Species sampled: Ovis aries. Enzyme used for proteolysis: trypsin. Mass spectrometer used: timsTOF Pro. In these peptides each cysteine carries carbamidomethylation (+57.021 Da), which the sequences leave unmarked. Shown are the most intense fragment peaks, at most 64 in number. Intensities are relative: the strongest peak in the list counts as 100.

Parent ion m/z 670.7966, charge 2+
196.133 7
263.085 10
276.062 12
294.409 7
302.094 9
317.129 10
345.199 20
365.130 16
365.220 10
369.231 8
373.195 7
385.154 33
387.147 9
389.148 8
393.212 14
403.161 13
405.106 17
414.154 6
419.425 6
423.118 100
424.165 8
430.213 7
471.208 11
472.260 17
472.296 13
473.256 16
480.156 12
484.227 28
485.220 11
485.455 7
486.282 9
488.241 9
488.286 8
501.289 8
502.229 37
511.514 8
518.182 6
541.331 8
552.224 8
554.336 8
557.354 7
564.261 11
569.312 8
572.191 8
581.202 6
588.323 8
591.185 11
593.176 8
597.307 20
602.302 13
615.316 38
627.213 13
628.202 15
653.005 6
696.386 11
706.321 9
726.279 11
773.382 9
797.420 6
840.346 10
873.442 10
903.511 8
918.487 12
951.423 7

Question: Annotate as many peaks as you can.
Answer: 263.085 y2, 365.130 int. GFC, 385.154 b3-H2O, 403.161 b3, 405.106 y3-H2O, 423.118 y3, 472.260 int. CVLV, 480.156 int. GFCD, 484.227 b4-H2O, 502.229 b4, 597.307 b5-H2O, 615.316 b5, 627.213 y5, 696.386 b6-H2O, 726.279 y6, 918.487 b8

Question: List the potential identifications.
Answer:
* EICVLVGFCDE 0.99